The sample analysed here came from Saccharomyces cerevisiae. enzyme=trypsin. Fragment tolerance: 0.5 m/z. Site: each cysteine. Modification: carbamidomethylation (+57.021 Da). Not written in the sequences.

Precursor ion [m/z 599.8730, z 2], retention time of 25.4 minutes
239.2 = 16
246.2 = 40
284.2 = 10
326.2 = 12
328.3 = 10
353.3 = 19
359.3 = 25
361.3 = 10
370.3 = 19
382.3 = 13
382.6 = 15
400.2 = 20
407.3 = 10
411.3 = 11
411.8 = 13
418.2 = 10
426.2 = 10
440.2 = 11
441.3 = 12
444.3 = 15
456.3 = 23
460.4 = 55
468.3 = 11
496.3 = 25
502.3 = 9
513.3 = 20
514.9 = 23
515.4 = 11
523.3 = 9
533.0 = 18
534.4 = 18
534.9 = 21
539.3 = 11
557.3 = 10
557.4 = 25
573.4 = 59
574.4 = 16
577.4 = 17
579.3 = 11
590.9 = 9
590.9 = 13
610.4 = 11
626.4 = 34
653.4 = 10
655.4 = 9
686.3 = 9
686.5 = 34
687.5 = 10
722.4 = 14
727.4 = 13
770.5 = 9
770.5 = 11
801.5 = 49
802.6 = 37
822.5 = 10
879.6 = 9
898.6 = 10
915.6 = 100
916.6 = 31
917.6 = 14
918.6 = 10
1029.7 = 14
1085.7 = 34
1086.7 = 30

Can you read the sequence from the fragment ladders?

The precursor appears at m/z 599.8730 with charge 2+; its neutral mass is 1197.731 Da.

y series read C-terminus first; origin at water plus a proton (19.018):
y2 246.2: +227.2 = a gap that could be A + R, or K/Q + V, or L/I + N
y3 359.3: +113.1 = L/I
y4 460.4: +101.1 = T
y5 573.4: +113.0 = L/I
y6 686.5: +113.1 = L/I
y7 801.5: +115.0 = D
y8 915.6: +114.1 = N
y10 1085.7: +170.1 = a gap that could be A + V, or G + L/I
MH+ exceeds the last y ion by 113.0, corresponding to L/I

The b-ion series, read from the N-terminus, with a start of 1.007 (one proton):
b ion 284.2: +283.2 = a gap that could be P + W
b ion 513.3: +229.1 = a gap that could be D + N, or K/Q + T
b ion 626.4: +113.1 = L/I

The steps fix L[170.1 Da]NDLLTL[227.2 Da], where a mass stands for residues that they leave open. I and L are not distinguished.

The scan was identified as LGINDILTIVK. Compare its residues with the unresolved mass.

GI weighs 170.106, for the gap of 170.1.
VK weighs 227.163, for the gap of 227.2.
Its calculated mass is 1197.733 Da, and the precursor gives 1197.731.

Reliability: 99%
Identified fragments: 246.2 y2; 359.3 y3; 460.4 y4; 573.4 y5; 686.5 y6; 801.5 y7; 915.6 y8; 514.9 y9^2+; 1085.7 y10; 284.2 b3; 513.3 b5; 626.4 b6; 898.6 y8-17; 496.3 b5-17; 722.4 b7-17; 822.5 b8-18; 370.3 a4; 590.9 prec-18^2+; 574.4 y5 isotope; 687.5 y6 isotope; 916.6 y8 isotope